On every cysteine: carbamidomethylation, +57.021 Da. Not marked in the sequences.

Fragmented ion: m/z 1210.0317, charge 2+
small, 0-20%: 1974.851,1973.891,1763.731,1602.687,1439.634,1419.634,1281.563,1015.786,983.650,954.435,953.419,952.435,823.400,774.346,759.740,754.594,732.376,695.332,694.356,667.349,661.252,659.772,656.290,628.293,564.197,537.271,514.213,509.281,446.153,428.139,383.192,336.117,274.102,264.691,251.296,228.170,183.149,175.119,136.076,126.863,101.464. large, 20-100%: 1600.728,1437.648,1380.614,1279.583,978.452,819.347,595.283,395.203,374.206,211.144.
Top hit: GDSGEPLYYGTPTEEEVAEGYR (confidence 99%)
Mods: none
Molecular formula: C105H151N25O41
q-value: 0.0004
Protein: Uncharacterized protein (Tb10.61.0540, Q387T8)
Position in protein: 129-150
Protein's organism: Trypanosoma brucei
Order not shown by the fragments: G1-E5, P6-L7, P12-E14, A18-E19, G20-Y21
Explained peaks:
1437.648 y13
1279.583 y11
1600.728 y14
211.144 PL internal
374.206 PLY internal
819.347 b8
595.283 y5
395.203 y3
1380.614 y12
978.452 y17-18^2+
183.149 PL-28 internal
1973.891 y17
656.290 b7
175.119 y1
446.153 b5
274.102 SGE internal
428.139 b5-18
537.271 PLYY internal
694.356 y6
952.435 y8
823.400 y7
628.293 a7
136.076 imm(Y)
1419.634 y13-18

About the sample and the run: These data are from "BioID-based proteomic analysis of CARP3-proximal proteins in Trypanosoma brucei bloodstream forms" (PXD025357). Organism: Trypanosoma brucei. Enzyme used for proteolysis: trypsin. The peptides were measured on Q Exactive. Fragments with a clear isotope pattern were recalculated as singly charged ions.